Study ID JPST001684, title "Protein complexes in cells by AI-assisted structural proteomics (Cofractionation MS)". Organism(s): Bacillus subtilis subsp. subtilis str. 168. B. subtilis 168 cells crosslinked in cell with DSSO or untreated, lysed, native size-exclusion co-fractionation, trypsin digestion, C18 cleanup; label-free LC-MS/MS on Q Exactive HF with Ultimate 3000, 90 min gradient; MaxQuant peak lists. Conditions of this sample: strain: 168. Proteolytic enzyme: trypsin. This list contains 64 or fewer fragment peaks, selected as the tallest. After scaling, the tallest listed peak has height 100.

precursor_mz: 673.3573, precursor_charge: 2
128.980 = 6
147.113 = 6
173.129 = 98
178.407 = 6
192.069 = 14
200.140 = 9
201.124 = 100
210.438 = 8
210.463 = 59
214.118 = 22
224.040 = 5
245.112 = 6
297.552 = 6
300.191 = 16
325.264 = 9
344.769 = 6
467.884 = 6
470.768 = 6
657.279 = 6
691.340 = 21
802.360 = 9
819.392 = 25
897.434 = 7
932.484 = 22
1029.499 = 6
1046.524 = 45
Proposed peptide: SLVNLQNNSQTK (firm)
Modified residues: none
Calculated monoisotopic mass: 1344.6997 Da
Intensity explained: 70%
Cleavages seen: 6 of 11
Protein match: Uncharacterized protein YdjO (ydjO, O34759)
Residues: 56-67
Organism: Bacillus subtilis
Measured neutral mass: 1344.700 Da
Fragment matches: 147.113 -> y1 | 173.129 -> a2 | 201.124 -> b2 | 214.118 -> internal VN | 300.191 -> b3 | 691.340 -> y6 | 802.360 -> y7-NH3 | 819.392 -> y7 | 932.484 -> y8 | 1029.499 -> y9-NH3 | 1046.524 -> y9